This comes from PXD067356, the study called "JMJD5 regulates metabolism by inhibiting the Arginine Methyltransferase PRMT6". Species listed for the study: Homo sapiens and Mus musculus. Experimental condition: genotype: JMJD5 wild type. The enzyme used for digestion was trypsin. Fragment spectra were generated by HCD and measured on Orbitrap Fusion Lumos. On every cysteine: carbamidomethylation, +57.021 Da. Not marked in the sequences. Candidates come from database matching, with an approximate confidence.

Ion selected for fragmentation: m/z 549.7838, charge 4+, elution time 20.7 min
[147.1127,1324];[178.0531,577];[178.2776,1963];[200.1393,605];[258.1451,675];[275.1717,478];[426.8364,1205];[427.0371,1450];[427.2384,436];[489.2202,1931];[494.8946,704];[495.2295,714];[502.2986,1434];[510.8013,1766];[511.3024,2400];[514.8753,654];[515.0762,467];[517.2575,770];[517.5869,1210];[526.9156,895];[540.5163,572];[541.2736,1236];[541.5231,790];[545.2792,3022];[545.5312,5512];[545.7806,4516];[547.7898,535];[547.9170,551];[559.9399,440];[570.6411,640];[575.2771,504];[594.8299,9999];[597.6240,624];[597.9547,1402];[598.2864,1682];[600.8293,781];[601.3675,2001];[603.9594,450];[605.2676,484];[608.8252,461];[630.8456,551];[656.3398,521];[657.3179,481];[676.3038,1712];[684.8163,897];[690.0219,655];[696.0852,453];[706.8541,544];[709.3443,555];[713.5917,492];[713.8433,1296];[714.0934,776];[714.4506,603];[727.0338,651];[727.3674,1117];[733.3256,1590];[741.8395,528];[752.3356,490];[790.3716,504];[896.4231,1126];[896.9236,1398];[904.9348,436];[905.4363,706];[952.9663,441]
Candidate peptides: {"QTQEERSRSEHNLVNIQK": "confident"}
Modifications: none
Formula: C89H150N32O33
Precursor error: +0.8 ppm
Matched intensity: 41%
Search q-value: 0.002
Interpreted peaks:
147.1127: y1 +K
275.1717: y2 +Q
502.2986: y4 +NI
601.3675: y5 +V
714.4506: y6 +L
570.6411: y14+++
656.3398: y16+++ +QE
690.0219: y17+++ +T
684.8163: b11++
741.8395: b12++ +N
494.8946: b12+++
904.9348: b15++ +LVN
258.1451: y2-NH3
676.3038: b11-NH3++
733.3256: b12-NH3++
896.4231: b15-NH3++
952.9663: b16-NH3++
545.2792: parent-H2O++++
545.5312: parent-NH3++++
495.2295: b12+++ iso1
545.7806: parent-NH3++++ iso1
896.9236: b15-NH3++ iso1
905.4363: b15++ iso1